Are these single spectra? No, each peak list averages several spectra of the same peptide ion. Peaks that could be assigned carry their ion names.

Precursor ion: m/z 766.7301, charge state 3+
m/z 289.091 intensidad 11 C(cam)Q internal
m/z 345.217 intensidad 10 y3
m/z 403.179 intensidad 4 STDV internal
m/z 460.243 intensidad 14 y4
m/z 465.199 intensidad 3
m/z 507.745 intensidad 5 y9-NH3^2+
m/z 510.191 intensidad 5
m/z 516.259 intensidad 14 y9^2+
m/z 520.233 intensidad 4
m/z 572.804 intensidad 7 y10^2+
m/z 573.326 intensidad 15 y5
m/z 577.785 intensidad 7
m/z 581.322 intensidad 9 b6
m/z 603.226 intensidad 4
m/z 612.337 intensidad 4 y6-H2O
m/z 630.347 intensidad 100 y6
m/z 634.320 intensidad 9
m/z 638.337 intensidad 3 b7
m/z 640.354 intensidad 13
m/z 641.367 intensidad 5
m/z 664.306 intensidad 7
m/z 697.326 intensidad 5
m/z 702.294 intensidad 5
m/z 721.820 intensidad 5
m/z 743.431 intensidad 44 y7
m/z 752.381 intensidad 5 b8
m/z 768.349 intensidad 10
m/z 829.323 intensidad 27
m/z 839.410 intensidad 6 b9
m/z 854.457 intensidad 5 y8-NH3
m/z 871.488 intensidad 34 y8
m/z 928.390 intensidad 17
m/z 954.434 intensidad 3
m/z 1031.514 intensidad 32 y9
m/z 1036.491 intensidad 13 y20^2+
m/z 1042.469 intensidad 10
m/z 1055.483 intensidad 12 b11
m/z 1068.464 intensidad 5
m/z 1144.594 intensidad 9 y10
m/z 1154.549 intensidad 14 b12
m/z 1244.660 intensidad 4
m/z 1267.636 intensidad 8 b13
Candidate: LLPEGAGNSTDVLC(cam)QIGLDGIR [high, 99%]
Mods: carbamidomethylation on C14 | Molecular formula: C97H164N28O34S | Share of listed intensity explained: 72% | Residues whose order the peaks leave open: P3-A6, T10-D11, G20-R22

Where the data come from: The sample was sourced from Zea mays. Fragmentation technique: CID.